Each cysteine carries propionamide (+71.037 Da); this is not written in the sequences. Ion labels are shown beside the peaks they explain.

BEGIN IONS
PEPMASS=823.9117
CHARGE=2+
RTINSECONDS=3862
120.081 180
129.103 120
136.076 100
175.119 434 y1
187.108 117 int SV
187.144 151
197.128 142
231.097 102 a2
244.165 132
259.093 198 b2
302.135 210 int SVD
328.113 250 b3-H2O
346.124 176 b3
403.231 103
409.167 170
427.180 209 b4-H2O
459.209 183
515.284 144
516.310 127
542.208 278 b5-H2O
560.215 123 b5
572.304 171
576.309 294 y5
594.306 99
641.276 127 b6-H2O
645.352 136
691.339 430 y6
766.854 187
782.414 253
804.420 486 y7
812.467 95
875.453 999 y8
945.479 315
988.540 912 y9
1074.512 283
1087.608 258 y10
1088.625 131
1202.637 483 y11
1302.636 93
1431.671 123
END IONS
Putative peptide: EESVDVLAIDNTSVR (secure, 99%)
Modified residues: none
Theoretical neutral mass: 1645.8159 Da
Cleavages seen: 10 of 14
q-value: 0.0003
Order taken from the database: N11-V14

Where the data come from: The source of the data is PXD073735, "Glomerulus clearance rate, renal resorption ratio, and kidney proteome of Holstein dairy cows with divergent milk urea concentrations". The sample was sourced from Bos taurus. Experimental condition: strain: German Holstein; material: kidney cortex and medulla; medium: total mixed ration, 15% crude protein. Protease used: trypsin. For these measurements the instrument was Q Exactive HF.